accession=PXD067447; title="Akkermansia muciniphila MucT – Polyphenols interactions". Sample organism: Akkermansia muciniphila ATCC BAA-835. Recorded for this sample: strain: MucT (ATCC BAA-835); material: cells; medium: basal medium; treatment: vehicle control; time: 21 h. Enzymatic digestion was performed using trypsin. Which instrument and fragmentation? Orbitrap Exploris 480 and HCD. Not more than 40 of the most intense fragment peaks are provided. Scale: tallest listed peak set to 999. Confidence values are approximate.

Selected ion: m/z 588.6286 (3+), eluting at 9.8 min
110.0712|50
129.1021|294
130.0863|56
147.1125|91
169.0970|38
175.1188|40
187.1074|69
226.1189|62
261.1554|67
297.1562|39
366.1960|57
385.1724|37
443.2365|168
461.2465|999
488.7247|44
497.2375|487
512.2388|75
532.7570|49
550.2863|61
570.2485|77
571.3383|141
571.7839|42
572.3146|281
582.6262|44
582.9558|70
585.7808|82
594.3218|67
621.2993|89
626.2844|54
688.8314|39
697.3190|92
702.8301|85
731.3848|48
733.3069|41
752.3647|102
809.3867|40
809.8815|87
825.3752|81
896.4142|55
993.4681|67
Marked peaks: {"imm H": 110.0712, "y(1)-18": 129.1021, "y(1)-17": 130.0863, "y(1)": 147.1125, "y(2)": 261.1554, "y(6)(2+)": 366.1960, "y(8)-18(2+)": 443.2365, "y(15)(3+)": 550.2863, "b(6)": 570.2485, "prec-18(3+)": 582.6262, "prec-17(3+)": 582.9558, "b(11)(2+)": 585.7808, "y(5)": 594.3218, "b(12)(2+)": 621.2993, "b(13)(2+)": 702.8301, "y(6)": 731.3848, "b(14)(2+)": 752.3647, "b(15)(2+)": 809.3867}
Proposed peptide: DGGPKDYKTAHAYVNK, 0.99
Molecular formula: C78H118N22O25
Monoisotopic mass: 1762.8638 Da
Intensity explained: 35%
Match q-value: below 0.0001
From protein: Glycosyl hydrolase family 98 putative carbohydrate-binding module domain-containing protein (Amuc_0026, B2UL84)
Residues: 220-235
Taxon: Akkermansia muciniphila
Neutral mass: 1762.864 Da